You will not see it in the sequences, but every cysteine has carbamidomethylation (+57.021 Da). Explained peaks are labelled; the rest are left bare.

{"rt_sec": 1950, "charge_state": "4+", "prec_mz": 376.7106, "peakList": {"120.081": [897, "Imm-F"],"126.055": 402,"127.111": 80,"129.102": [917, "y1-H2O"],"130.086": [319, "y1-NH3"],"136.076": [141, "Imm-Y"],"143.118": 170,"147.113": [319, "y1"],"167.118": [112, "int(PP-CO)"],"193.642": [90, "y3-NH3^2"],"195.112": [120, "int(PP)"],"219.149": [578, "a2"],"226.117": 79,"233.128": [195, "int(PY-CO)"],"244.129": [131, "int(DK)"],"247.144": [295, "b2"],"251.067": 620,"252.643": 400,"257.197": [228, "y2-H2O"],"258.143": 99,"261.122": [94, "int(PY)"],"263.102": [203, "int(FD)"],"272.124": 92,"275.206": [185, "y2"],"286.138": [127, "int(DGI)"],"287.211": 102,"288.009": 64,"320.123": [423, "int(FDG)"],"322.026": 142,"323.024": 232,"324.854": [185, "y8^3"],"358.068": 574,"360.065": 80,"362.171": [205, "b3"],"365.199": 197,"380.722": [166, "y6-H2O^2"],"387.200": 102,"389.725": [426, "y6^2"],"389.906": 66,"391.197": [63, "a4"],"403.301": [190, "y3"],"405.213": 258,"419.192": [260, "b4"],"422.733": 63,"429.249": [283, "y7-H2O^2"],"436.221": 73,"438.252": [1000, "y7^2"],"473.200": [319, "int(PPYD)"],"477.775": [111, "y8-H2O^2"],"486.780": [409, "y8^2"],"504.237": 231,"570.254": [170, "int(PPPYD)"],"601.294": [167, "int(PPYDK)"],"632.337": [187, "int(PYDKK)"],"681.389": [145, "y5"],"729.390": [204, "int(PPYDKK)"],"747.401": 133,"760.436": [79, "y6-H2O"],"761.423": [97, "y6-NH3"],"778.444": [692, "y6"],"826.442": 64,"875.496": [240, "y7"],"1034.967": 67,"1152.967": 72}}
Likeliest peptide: VFDGIPPPYDKKK
Match confidence: 99%
Mods: none
Calculated mass: 1502.8133 Da
Mass error: -0.0 ppm
Intensity explained: 71%
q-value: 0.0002
Observed mass: 1502.813 Da
Residues whose order the peaks leave open: V1-F2, Y9-D10

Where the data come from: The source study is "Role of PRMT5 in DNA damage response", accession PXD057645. This one is from Homo sapiens. Proteolysis was carried out with trypsin. The instrument in this experiment was Orbitrap Exploris 240; ions were fragmented by HCD.